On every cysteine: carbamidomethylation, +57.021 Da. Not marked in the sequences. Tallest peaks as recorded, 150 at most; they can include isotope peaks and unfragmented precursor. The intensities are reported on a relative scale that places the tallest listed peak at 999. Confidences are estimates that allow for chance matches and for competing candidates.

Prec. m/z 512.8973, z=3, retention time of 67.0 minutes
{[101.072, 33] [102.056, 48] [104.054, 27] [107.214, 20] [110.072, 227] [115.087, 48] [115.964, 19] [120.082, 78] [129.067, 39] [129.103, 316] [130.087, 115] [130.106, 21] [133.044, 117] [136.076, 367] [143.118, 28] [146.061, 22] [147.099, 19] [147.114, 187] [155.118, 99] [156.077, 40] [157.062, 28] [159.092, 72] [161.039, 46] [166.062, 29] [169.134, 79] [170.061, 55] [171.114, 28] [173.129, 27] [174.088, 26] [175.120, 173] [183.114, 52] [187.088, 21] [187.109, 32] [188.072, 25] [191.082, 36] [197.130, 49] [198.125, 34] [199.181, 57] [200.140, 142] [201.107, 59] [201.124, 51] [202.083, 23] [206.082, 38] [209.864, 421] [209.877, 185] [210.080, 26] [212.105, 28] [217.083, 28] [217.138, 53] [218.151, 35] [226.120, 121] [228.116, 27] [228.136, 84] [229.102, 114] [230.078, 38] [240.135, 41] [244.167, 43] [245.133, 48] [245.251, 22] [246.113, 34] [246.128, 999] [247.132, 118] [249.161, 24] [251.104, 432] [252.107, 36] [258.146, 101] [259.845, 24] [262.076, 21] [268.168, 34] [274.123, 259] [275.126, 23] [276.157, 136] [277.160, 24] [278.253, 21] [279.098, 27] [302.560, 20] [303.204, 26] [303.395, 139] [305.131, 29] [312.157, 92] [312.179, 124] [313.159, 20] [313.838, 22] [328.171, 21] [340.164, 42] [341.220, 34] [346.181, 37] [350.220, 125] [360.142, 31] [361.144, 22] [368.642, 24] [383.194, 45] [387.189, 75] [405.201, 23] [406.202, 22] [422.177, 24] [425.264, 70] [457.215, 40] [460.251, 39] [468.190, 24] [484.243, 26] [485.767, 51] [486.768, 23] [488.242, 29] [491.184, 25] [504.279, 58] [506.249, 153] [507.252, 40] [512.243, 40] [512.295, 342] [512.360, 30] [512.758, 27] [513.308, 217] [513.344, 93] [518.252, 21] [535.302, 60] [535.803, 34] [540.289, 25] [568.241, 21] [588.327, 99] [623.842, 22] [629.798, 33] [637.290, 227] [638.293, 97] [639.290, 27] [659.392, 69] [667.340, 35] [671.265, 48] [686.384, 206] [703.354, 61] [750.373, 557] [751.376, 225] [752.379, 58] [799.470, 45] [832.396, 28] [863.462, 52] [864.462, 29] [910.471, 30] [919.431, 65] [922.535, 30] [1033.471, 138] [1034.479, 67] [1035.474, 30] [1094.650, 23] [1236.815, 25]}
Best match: DYPQNSEDYIHR (almost certain, 99%)
Chemical formula: C66H93N19O24
Monoisotopic mass: 1535.6641 Da
Precursor error: +3.9 ppm
Cleavages seen: 9 of 11
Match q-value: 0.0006
Taxon: Drosophila melanogaster
Measured neutral mass: 1535.670 Da
Specificity: one end was not made by the enzyme
Order taken from the database: D1-Y2, P3-Q4
Explained peaks: a2 at 251.10; imm(Y) at 136.08; imm(H) at 110.07; y1 at 175.12; y8 at 1033.47; y2 at 312.18; y4 at 588.33; y3 at 425.26; y8 M+1 at 1034.48; y7 at 919.43; y5 at 703.35; imm(E) at 102.06; a2 M+1 at 252.11; imm(Q) at 101.07; y10++ at 629.80; y8 M+2 at 1035.47; y6 at 832.40; b2 at 279.10

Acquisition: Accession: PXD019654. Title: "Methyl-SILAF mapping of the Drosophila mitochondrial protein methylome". The sample was taken from Drosophila melanogaster. Proteins were digested with trypsin. The spectra were recorded with HCD fragmentation.